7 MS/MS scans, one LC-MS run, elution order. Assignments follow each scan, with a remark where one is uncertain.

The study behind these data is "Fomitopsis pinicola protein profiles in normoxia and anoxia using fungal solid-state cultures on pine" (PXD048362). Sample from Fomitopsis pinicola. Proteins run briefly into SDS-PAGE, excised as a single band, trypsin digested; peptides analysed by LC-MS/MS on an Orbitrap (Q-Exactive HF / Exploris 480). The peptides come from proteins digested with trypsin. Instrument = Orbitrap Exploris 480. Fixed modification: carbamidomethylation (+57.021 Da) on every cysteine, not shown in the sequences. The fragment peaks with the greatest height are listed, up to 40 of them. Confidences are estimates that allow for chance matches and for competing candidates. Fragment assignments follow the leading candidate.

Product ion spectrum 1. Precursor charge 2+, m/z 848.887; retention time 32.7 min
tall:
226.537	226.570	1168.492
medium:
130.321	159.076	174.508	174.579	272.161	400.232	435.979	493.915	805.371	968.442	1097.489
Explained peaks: y(8) at 805.371 | y(9) at 968.442 | y(10) at 1097.489 | y(11) at 1168.492 | b(2) at 159.076 | b(3) at 272.161
Top candidate: SAIEQAEYDGNSADVK
ID confidence: highly likely
Other candidates: n/a
Share of listed intensity explained: 32%
Protein: J domain-containing protein (FOMPIDRAFT_1026237, S8DSZ0)

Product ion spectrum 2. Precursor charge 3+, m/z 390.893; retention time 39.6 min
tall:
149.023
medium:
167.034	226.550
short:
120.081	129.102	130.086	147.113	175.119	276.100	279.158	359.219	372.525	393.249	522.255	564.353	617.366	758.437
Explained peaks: y(1) at 175.119 | y(4) at 564.353 | y(6) at 758.437
Top candidate: LAEVGHLYIR
ID confidence: highly likely
Other candidates: n/a
Share of listed intensity explained: 2%
Protein: Uncharacterized protein (FOMPIDRAFT_1028525, S8EF70)

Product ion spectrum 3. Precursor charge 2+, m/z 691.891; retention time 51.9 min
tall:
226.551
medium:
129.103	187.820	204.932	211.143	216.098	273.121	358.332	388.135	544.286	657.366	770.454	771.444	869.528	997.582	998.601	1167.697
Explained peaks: y(5) at 544.286 | y(6) at 657.366 | y(7) at 770.454 | y(8) at 869.528 | y(11) at 1167.697 | b(2) at 216.098 | b(3) at 273.121 | b(10) at 997.582
Top candidate: SQGLQVIIASNPR
ID confidence: almost certain
Other candidates: n/a
Share of listed intensity explained: 38%

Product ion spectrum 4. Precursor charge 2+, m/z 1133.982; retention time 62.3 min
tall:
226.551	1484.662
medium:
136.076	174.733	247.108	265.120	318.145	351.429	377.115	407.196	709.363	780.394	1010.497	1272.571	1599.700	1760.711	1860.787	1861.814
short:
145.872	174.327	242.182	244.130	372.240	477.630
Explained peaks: y(6) at 709.363 | y(7) at 780.394 | y(9) at 1010.497 | y(11) at 1272.571 | y(13) at 1484.662 | y(14) at 1599.700 | y(16) at 1860.787 | b(2) at 265.120 | b(4) at 407.196 | b(2)-H2O at 247.108 | b(3)-H2O at 318.145 | TAA internal at 244.130 | TCD internal at 377.115 | immonium Y at 136.076
Top candidate: YTAATCDPDDFTEANGYSLR
ID confidence: highly likely
Other candidates: n/a
Share of listed intensity explained: 45%

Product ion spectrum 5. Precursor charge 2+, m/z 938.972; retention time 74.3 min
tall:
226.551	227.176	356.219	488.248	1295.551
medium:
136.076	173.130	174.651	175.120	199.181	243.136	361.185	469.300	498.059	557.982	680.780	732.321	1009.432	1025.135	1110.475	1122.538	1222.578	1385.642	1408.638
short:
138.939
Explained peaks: y(1) at 175.120 | y(4) at 488.248 | y(6) at 732.321 | y(8) at 1009.432 | y(9) at 1110.475 | y(11) at 1295.551 | y(12) at 1408.638 | b(2) at 227.176 | b(3) at 356.219 | b(4) at 469.300 | a(2) at 199.181 | LE internal at 243.136 | immonium Y at 136.076
Top candidate: LLEILGQTYNEDPESR
ID confidence: almost certain
Other candidates: n/a
Share of listed intensity explained: 61%

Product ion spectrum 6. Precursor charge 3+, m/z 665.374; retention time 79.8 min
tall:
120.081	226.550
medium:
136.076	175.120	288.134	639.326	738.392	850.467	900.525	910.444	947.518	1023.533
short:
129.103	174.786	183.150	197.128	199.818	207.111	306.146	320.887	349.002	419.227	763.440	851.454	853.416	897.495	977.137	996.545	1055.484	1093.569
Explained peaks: y(1) at 175.120 | y(7) at 763.440 | y(8) at 850.467 | y(9) at 947.518 | y(16)^2 at 897.495 | b(8) at 900.525 | b(14)-NH3^2 at 738.392 | immonium F at 120.081
Top candidate: SLSFRPLVFPSSSSITLR
ID confidence: highly likely
Other candidates: n/a
Share of listed intensity explained: 30%
Protein: ATP-NAD kinase (FOMPIDRAFT_1038975, S8DRS8)
Probably mixed in: ASFLGDVPFYGR [z=2] - b(3) at 306.146 | b(4) at 419.227 | y(5) at 639.326 | y(8) at 910.444 | y(9) at 1023.533

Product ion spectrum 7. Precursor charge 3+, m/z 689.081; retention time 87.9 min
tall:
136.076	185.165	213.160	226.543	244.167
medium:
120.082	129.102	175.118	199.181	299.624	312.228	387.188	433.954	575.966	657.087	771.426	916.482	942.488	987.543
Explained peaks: y(2) at 244.167 | y(14)^2 at 771.426 | b(2) at 213.160 | b(3) at 312.228 | y(1)-H2O at 129.102 | a(2) at 185.165
Top candidate: VIVIVGTVTDDVRLLEVPK
ID confidence: about even
Other candidates: n/a